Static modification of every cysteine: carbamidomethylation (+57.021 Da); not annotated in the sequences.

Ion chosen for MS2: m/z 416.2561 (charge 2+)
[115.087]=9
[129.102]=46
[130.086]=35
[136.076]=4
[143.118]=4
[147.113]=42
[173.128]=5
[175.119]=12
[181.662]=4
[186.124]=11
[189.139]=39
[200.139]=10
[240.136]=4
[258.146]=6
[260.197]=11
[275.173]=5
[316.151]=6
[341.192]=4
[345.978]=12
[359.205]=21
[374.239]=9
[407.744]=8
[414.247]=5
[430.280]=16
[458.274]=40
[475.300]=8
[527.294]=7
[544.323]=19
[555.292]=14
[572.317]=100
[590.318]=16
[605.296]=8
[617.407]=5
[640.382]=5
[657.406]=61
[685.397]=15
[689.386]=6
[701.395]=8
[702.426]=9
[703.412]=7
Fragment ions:
572.32 b5
657.41 a6
129.10 y1-H2O
147.11 y1
458.27 b4
130.09 y1-NH3
359.21 b3
544.32 a5
430.28 a4
685.40 b6
555.29 b5-NH3
260.20 y2
374.24 y3
407.74 parent-NH3²⁺
341.19 b3-H2O
Top hit: RTTVNLK - confident
Modified residues: none
Elemental formula: C35H66N12O11
Precursor error: +0.3 ppm
Intensity explained: 67%
Bonds covered: 4 of 6
Observed mass: 830.498 Da
Stretches of unproven order: R1-T3

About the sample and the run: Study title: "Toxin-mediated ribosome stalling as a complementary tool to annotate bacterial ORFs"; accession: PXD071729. The sample under study is from Mycobacterium tuberculosis H37Rv. The digest was prepared with trypsin. The experiment used Orbitrap Eclipse as its mass spectrometer.